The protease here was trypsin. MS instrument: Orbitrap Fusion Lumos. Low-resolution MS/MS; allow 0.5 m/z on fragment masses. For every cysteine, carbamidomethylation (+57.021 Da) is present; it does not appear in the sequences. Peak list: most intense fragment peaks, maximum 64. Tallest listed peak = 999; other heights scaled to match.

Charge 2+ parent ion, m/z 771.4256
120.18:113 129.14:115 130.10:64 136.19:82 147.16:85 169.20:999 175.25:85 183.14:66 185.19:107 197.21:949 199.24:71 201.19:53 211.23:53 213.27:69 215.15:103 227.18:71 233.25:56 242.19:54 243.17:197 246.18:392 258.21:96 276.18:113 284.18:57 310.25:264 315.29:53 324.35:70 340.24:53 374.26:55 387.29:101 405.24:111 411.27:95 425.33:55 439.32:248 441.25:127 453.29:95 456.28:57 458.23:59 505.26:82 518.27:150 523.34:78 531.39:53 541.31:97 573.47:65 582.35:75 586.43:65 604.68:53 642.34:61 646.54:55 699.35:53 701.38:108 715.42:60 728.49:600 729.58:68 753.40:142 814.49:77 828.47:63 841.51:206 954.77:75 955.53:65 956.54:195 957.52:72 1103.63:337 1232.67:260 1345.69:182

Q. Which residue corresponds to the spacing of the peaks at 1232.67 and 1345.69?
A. The gap amounts to 113.02; the matching residue is leucine or isoleucine (L/I) at residue mass 113.08.

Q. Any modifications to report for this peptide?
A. No modification to report.

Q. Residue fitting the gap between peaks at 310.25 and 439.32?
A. Observed 129.07, residue mass 129.04, matched to glutamate (E).

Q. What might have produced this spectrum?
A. PVIEFDLPLLEEK (prob. 0.99)

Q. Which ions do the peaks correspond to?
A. 147.16 = y1, 276.18 = y2, 405.24 = y3, 518.27 = y4, 728.49 = y6, 841.51 = y7, 956.54 = y8, 1103.63 = y9, 1232.67 = y10, 1345.69 = y11, 197.21 = b2, 310.25 = b3, 439.32 = b4, 586.43 = b5, 701.38 = b6, 814.49 = b7, 129.14 = y1-H2O, 258.21 = y2-H2O, 387.29 = y3-H2O, 169.20 = a2, 411.27 = a4, 120.18 = immonium F, 729.58 = y6 13C, 957.52 = y8 13C

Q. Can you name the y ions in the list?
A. y1, y2, y3, y4, y6, y7, y8, y9, y10 and y11.

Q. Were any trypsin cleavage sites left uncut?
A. It has none.

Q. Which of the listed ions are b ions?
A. b2, b3, b4, b5, b6 and b7.

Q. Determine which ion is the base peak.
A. The signal at m/z 169.20 is annotated a2: the first 2 residues (PV), charge 1+, minus CO.